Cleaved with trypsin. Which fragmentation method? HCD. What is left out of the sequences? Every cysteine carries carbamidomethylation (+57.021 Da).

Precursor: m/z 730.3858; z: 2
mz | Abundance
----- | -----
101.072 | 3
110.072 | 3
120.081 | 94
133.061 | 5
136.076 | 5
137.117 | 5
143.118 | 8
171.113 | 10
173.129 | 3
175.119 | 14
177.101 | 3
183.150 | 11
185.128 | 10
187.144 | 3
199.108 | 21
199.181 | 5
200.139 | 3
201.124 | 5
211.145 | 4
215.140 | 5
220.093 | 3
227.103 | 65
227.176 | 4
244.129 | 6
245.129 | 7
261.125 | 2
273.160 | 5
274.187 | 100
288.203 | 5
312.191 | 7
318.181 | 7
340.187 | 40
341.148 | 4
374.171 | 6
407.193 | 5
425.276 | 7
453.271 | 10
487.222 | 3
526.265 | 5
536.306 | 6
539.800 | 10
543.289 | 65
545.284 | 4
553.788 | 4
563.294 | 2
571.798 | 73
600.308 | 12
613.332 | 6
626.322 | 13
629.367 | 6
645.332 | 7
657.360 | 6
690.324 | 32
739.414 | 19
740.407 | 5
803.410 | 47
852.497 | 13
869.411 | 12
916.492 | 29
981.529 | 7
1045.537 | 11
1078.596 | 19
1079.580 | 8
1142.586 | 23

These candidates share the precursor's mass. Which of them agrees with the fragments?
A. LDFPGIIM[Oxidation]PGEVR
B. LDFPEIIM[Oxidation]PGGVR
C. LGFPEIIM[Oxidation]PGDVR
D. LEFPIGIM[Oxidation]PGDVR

Option C. Totals of matched b and y ions: 2 for A, 2 for B, 13 for C and 6 for D.

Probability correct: 99%
Identified fragments: 175.119 is y1; 274.187 is y2; 543.289 is y5; 690.324 is y6; 803.410 is y7; 916.492 is y8; 1045.537 is y9; 1142.586 is y10; 571.798 is y10^2; 645.332 is y11^2; 171.113 is b2; 318.181 is b3; 657.360 is b6; 626.322 is y6-64; 739.414 is y7-64; 852.497 is y8-64; 1078.596 is y10-64; 539.800 is y10-64^2; 613.332 is y11-64^2; 526.265 is b5-18; 143.118 is a2; 629.367 is a6; 199.108 is internal PE-28; 199.181 is internal II-28; 227.103 is internal PE; 227.176 is internal II; 245.129 is internal FP; 261.125 is internal IM[Oxidation]; 340.187 is internal PEI; 374.171 is internal FPE; 453.271 is internal PEII; 600.308 is internal PEIIM[Oxidation]; 120.081 is Imm-F